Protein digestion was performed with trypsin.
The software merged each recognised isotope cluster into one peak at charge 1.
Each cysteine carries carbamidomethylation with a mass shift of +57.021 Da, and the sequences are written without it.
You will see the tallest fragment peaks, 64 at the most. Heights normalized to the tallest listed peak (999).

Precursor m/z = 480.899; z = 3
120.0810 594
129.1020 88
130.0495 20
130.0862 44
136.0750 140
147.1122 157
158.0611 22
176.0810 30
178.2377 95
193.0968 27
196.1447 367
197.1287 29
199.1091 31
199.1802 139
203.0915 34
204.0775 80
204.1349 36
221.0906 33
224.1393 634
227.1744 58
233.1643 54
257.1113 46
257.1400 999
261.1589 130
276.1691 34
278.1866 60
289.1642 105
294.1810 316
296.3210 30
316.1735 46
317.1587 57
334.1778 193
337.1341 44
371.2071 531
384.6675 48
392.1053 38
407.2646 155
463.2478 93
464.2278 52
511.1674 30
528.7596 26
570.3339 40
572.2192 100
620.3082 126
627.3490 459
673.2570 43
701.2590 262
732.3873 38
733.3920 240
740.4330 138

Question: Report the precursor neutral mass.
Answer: With 1.00728 as the proton mass, (m/z − 1.00728) × 3 = 1439.675 Da.

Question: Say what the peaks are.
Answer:
ion	m/z
y_1+ +K	147.1122
y_2+ +F	294.1810
y_3+ +L	407.2646
y_3++	204.1349
y_4+ +Y	570.3339
y_5+ +G	627.3490
y_6+ +L	740.4330
b_5+	572.2192
b_6+ +E	701.2590
y_1-H2O+	129.1020
y_1-NH3+	130.0862
y_2-H2O+	276.1691
a_6+	673.2570
internal LGY	334.1778
immonium F	120.0810
immonium Y	136.0750

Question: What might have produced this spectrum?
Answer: ATHM(ox)DELGYLFK
Confidence in the match: 0.99

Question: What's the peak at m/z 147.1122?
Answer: m/z 147.1122 represents y_1+, namely the last residue (K), charge 1+.

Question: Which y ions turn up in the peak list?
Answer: y1, y2, y3, y4, y5 and y6.